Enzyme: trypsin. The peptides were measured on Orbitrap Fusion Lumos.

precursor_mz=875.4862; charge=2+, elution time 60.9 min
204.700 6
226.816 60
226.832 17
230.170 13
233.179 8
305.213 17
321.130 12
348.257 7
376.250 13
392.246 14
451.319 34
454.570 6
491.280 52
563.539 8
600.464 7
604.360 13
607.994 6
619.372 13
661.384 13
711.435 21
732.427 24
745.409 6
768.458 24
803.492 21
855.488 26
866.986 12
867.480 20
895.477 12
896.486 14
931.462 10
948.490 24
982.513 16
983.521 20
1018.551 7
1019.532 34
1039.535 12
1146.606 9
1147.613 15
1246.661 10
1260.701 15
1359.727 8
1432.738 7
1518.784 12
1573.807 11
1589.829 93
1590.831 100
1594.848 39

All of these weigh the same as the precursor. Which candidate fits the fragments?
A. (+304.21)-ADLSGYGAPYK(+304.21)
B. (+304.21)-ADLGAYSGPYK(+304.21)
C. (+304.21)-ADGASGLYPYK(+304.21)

Result: B, (+304.21)-ADLGAYSGPYK(+304.21).

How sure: 0.99
Marked peaks:
m/z 491.280: b2
m/z 451.319: y1
m/z 855.488: y5
m/z 768.458: y4
m/z 732.427: b5
m/z 711.435: y3
m/z 305.213: intact tag
m/z 982.513: b7
m/z 661.384: b4
m/z 376.250: b1
m/z 604.360: b3
m/z 895.477: b6
m/z 1039.535: b8
m/z 1146.606: y8
m/z 348.257: a1
m/z 1018.551: y6